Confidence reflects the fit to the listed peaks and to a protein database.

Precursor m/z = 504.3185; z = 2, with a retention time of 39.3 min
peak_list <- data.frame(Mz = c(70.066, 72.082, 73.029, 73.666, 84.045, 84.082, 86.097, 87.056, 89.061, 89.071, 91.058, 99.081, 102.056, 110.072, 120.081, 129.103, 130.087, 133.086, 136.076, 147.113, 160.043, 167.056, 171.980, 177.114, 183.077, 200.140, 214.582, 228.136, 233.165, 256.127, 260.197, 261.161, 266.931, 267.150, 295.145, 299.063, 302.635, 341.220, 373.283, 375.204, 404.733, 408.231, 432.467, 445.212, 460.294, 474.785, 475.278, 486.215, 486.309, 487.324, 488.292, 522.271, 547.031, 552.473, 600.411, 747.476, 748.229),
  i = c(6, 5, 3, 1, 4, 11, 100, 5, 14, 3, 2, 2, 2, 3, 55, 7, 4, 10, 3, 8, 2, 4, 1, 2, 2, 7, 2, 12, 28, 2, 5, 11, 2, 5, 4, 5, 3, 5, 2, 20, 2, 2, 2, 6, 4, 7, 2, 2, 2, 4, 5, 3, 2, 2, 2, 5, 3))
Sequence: IFFLNIIK (confidence 0.90) / LFFLNILK (confidence 0.05)
The sequence fits with Ile and with Leu.
Elemental formula: C52H82N10O10
Monoisotopic mass: 1006.6215 Da
Error: +0.9 ppm
Cleavages seen: 6 of 7
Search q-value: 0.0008
Measured neutral mass: 1006.622 Da
Order not fixed by the main ion series: I1-F2
What each peak is for the leading candidate:
84.082: immonium K-17
86.097: immonium L/I
87.056: immonium N
120.081: immonium F
129.103: y(1)-18
130.087: y(1)-17
147.113: y(1)
200.140: internal-LN-28
228.136: internal-LN
233.165: a(2)
260.197: y(2)
261.161: b(2)
267.150: internal-FF-28
295.145: internal-FF
341.220: internal-LNI
373.283: y(3)
375.204: internal-FLN
408.231: b(3)
487.324: y(4)
488.292: internal-FLNI
522.271: internal-FFLN
600.411: y(5)
747.476: y(6)

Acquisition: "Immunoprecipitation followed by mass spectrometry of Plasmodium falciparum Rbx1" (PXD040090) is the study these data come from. The sample derives from Plasmodium falciparum 3D7. Sample details: genotype: episomal PfRbx1-myc expression; treatment: Myc-Trap immunoprecipitation; extract: anti-Myc immunoprecipitate eluate. For digestion, trypsin was used. Spectra were acquired by HCD fragmentation; the instrument was Q Exactive HF.